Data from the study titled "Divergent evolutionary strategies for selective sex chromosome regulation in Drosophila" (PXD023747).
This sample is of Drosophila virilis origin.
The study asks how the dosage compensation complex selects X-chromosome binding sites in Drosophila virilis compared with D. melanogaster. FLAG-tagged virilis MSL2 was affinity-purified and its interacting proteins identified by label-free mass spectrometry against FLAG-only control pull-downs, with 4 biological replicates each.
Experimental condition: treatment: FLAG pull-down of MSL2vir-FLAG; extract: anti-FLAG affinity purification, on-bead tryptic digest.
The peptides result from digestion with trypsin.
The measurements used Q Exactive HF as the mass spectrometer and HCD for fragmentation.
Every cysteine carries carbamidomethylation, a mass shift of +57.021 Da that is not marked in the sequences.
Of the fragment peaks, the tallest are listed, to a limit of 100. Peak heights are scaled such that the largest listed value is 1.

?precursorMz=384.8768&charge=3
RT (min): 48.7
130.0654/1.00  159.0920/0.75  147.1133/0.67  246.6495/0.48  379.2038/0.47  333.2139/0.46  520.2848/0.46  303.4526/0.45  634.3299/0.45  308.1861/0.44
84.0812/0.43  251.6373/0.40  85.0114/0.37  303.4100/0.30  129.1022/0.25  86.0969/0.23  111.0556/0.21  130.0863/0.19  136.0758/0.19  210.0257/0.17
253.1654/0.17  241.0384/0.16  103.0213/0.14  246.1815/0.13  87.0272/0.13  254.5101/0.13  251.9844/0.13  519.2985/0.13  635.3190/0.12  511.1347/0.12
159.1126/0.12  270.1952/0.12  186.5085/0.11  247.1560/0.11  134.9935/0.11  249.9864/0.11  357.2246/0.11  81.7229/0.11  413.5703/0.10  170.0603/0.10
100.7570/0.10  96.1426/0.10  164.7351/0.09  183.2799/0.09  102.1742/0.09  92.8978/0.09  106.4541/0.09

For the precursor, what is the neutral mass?
Multiplying (m/z − 1.00728) by 3 gives a neutral mass of 1151.609 Da.

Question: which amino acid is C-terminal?
K, that is, lysine.

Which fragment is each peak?
147.1133 is y(1) +K, 246.1815 is y(2) +V, 333.2139 is y(3) +S, 519.2985 is y(4) +W, 270.1952 is b(2) +LR, 357.2246 is b(3) +S, 520.2848 is b(4) +Y, 634.3299 is b(5) +N, 129.1022 is y(1)-H2O, 130.0863 is y(1)-NH3, 253.1654 is b(2)-NH3, 379.2038 is precursor-NH3+++, 84.0812 is imm. K-NH3, 86.0969 is imm. L/I, 136.0758 is imm. Y, 159.0920 is imm. W

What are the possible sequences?
LRSYNWSVK
How sure: very high

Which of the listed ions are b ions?
b2, b3, b4 and b5.